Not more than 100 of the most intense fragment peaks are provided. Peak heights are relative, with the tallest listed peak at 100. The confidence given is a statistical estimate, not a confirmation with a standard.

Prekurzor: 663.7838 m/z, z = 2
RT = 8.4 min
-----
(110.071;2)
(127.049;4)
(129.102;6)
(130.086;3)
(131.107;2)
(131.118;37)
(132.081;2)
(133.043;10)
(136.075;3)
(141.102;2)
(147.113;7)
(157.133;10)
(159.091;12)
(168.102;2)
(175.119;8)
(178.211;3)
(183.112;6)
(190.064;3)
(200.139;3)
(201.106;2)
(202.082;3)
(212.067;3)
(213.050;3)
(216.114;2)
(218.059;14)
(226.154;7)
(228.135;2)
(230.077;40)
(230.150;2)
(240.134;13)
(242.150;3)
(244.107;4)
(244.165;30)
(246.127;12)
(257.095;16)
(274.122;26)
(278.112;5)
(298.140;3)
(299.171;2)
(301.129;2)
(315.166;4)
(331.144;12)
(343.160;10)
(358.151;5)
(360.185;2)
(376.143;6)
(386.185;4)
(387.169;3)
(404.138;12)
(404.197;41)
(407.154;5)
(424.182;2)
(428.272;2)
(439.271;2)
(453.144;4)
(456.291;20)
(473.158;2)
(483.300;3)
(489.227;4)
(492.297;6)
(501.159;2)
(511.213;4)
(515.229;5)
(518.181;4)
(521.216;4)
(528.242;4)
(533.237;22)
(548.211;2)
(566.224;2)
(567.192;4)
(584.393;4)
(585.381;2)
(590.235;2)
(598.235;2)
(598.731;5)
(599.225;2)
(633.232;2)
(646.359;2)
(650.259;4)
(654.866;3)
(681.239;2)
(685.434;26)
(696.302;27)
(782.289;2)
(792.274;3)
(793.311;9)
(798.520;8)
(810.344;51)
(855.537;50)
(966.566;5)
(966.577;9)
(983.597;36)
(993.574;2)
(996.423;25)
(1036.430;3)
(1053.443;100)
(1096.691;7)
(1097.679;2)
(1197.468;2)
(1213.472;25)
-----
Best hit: IC[+57.0215]GWNYEC[+57.0215]PK
Est. probability: 99%
Alternatives: none found
Modified residues: carbamidomethylation on C2 and carbamidomethylation on C8
Monoisotopic mass: 1325.5533 Da
Mass error: -0.2 ppm
Share of listed intensity explained: 54%
Residues the ladder does not order: none
Fragment matches: 129.102 is y1-H2O | 130.086 is y1-NH3 | 133.043 is imm C(cam) | 136.075 is imm Y | 147.113 is y1 | 159.091 is imm W | 190.064 is internal-C[+57.0215]G-CO | 216.114 is internal-GW-CO | 218.059 is internal-C[+57.0215]G | 226.154 is y2-H2O | 244.107 is internal-GW | 244.165 is y2 | 246.127 is a2 | 274.122 is b2 | 278.112 is internal-NY | 301.129 is internal-WN | 331.144 is b3 | 358.151 is internal-GWN | 386.185 is y3-H2O | 387.169 is y3-NH3 | 404.138 is internal-C[+57.0215]GW | 404.197 is y3 | 407.154 is internal-NYE | 453.144 is internal-YEC[+57.0215] | 515.229 is y4-H2O | 518.181 is internal-C[+57.0215]GWN | 521.216 is internal-GWNY | 533.237 is y4 | 598.235 is y9-H2O(2+) | 598.731 is y9-NH3(2+) | 696.302 is y5 | 793.311 is y6-NH3 | 810.344 is y6 | 996.423 is y7 | 1053.443 is y8 | 1213.472 is y9

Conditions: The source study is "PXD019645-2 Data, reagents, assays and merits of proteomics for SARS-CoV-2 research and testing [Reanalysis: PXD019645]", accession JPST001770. Proteolysis was carried out with trypsin. The instrument used was Orbitrap Fusion Lumos.